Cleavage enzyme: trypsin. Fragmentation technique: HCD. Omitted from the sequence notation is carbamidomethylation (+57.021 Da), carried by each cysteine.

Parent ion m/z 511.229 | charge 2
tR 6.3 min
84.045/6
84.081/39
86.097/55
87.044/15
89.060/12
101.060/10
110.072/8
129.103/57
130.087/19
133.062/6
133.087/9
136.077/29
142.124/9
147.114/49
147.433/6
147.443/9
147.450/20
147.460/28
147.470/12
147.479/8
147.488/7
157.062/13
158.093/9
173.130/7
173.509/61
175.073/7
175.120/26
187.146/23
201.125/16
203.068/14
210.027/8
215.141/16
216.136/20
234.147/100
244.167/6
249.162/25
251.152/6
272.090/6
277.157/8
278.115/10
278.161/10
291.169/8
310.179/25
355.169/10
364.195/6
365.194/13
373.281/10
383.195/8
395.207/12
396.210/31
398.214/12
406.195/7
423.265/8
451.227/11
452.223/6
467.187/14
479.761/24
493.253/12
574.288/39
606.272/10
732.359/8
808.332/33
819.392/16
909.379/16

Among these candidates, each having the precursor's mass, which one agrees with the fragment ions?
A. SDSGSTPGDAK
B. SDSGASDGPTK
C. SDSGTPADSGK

Option C.

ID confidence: very high, 99%
Annotation: {"imm. K-NH3": 84.081, "y1-H2O": 129.103, "y1-NH3": 130.087, "y1": 147.114, "a2": 175.073, "b2": 203.068, "b3-H2O": 272.090, "y3": 291.169, "y4": 406.195, "y6": 574.288, "y8": 732.359, "y9": 819.392}